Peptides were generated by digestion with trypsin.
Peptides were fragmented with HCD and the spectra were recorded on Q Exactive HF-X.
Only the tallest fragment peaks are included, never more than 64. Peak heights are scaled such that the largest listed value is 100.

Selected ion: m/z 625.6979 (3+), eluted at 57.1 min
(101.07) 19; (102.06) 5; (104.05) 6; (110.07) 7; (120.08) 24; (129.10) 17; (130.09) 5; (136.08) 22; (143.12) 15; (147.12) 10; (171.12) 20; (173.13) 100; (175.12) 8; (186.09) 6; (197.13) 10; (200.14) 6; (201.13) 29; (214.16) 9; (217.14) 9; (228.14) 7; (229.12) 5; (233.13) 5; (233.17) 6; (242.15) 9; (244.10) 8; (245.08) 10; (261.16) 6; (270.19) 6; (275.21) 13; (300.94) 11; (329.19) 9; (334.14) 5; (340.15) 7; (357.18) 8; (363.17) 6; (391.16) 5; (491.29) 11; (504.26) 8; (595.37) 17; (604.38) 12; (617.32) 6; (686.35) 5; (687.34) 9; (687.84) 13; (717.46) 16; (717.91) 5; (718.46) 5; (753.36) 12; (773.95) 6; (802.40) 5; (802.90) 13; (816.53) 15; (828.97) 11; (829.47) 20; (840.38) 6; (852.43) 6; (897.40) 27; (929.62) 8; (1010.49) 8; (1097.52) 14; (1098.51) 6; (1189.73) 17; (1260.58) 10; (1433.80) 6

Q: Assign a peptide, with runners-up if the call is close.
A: TVQLDEPYLVLLTDKK
Match confidence: 0.99
Other candidates: none

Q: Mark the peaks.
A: y1 +K (147.12), y2 +K (275.21), y4 +TD (491.29), y5 +L (604.38), y6 +L (717.46), y7 +V (816.53), y8 +L (929.62), y10 +PY (1189.73), y10²⁺ (595.37), y12 +DE (1433.80), y13²⁺ +L (773.95), b2 +TV (201.13), b3 +Q (329.19), b6 +LDE (686.35), y1-H2O (129.10), y1-NH3 (130.09), y14-H2O²⁺ (828.97), y14-NH3²⁺ (829.47), a2 (173.13), int VQ-CO (200.14), int QL-CO (214.16), int VQ (228.14), int LD (229.12), int QL (242.15), int DE (245.08), int QLD (357.18), immonium Q (101.07), immonium E (102.06), immonium Y (136.08)

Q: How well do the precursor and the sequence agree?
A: From the calculated m/z, 625.6873, an error of +16.9 ppm follows.

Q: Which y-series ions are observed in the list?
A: y1, y2, y4, y5, y6, y7, y8, y10, y12 and y13.

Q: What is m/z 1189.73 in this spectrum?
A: Ion y10 is the peak at m/z 1189.73: the last 10 residues (PYLVLLTDKK), charge 1+.

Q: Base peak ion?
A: The ion a2 gives the peak at m/z 173.13; it corresponds to the first 2 residues (TV), charge 1+, minus CO.